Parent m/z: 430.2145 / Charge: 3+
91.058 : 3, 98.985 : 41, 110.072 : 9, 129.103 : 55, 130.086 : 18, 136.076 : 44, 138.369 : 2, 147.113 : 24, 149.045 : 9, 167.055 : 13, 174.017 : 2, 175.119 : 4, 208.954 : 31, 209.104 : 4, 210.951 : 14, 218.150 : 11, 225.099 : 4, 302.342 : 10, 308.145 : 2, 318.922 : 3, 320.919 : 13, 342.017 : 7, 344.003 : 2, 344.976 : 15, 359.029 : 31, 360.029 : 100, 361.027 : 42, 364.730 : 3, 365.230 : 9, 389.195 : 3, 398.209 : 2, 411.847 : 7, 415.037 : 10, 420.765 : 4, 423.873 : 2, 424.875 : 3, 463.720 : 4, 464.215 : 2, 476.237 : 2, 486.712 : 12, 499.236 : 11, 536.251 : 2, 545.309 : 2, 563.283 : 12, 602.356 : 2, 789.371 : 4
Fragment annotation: 147.113 = y1 +K, 218.150 = y2 +A, 545.309 = y5 +NNV, 789.371 = y7 +DE, 463.720 = y8²⁺ +H, 499.236 = y9²⁺ +A, 563.283 = y10²⁺ +K, 308.145 = b5²⁺, 486.712 = b8²⁺ +ENN, 536.251 = b9²⁺ +V, 129.103 = y1-H2O, 130.086 = y1-NH3, 110.072 = Imm-H, 136.076 = Imm-Y
Assignment: YKAHDENNVAK, secure, 99%
Modifications: none | Backbone bonds with an ion: 9 of 10 | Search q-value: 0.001 | Neutral mass: 1287.622 Da

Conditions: Proteins were cut into peptides with trypsin.